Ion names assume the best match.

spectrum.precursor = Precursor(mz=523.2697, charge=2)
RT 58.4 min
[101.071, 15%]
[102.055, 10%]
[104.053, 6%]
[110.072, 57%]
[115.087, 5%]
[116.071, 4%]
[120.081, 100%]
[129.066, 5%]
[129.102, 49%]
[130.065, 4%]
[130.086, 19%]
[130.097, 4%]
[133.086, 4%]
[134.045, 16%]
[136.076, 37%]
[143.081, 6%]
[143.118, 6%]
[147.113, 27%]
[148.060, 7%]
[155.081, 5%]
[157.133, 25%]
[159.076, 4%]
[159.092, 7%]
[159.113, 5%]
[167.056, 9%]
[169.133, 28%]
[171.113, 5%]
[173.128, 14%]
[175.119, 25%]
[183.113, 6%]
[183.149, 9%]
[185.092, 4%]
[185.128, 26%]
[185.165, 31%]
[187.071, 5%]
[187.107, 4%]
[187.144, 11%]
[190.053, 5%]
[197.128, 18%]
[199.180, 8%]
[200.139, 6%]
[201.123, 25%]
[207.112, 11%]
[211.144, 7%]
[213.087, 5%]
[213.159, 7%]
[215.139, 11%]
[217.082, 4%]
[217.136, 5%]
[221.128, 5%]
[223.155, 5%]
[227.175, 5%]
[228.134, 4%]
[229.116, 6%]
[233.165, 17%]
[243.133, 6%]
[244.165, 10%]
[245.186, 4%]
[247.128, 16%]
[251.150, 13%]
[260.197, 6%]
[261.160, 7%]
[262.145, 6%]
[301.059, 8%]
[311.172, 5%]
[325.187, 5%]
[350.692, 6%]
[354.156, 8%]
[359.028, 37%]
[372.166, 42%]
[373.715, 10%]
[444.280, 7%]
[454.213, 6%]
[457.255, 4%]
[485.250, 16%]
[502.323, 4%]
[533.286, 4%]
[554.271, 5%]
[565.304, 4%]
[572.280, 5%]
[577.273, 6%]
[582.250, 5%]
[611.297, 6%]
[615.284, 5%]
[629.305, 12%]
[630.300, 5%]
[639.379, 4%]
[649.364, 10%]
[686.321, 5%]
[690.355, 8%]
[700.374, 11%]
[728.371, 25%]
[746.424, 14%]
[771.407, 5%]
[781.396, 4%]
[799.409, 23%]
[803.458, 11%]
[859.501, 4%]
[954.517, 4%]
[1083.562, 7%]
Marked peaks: Imm-H 110.072, Imm-F 120.081, y1 134.045, a2 207.112, internal-GVA 228.134, y2-H2O 229.116, y2 247.128, b3-H2O 354.156, b3 372.166, a4 457.255, b4 485.250, b5-H2O 554.271, b5 572.280, b6-H2O 611.297, b6 629.305, a7 700.374, b7 728.371, b8-H2O 781.396, b8 799.409
First choice: SFHISGVALD - high, 99%
Modified residues: none
Formula: C47H72N12O15
Calculated monoisotopic mass: 1044.5240 Da
Precursor mass error: +0.8 ppm
Intensity explained: 32%
Backbone bonds with an ion: 7 of 9
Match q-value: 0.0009
Source protein: 39 kDa FK506-binding nuclear protein (Fkbp39, P54397)
Organism: Drosophila melanogaster

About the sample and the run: Taxonomy: Drosophila melanogaster. For digestion, trypsin was used. Instrument = Q Exactive; fragmentation = HCD.